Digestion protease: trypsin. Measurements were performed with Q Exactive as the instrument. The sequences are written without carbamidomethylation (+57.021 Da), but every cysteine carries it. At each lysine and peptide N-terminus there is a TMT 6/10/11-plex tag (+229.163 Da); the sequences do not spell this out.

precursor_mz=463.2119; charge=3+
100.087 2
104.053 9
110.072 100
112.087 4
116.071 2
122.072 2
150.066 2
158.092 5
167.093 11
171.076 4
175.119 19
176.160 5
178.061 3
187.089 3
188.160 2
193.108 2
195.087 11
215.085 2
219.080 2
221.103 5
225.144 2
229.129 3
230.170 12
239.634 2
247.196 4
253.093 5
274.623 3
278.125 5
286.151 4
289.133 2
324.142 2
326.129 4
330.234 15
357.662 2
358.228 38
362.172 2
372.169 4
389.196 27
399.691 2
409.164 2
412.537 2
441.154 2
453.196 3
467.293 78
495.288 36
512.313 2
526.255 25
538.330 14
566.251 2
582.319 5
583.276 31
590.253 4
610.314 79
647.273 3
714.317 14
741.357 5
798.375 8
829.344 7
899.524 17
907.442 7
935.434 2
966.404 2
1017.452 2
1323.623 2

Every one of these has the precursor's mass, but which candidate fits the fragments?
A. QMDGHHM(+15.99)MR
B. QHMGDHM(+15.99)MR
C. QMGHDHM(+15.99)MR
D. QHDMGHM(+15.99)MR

Chosen: D (QHDMGHM(+15.99)MR). b and y ions that find a matching peak: 7 for A, 8 for B, 7 for C and 12 for D.

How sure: 0.90
Other candidates: QHDMGHMM(+15.99)R (prob. 0.10)
Fragment ions (best match): 110.072: Imm-H, 610.314: b3, 467.293: a2, 358.228: b1, 495.288: b2, 583.276: y5-64, 389.196: y3-64, 526.255: y4-64, 175.119: y1, 330.234: a1, 714.317: y6-64, 230.170: tag ion, 195.087: GH internal, 167.093: GH-28 internal, 104.053: Imm-M, 798.375: b5, 907.442: a6, 829.344: y7-64, 741.357: b4, 253.093: HD internal, 158.092: y1-17, 582.319: a3, 590.253: y4, 112.087: Imm-R-17, 326.129: MGH internal, 647.273: y5, 453.196: y3, 399.691: b5^2, 289.133: y2-17, 324.142: y5^2, 239.634: b2-17^2, 966.404: y8-64, 441.154: HDMG internal, 935.434: b6, 362.172: b4-18^2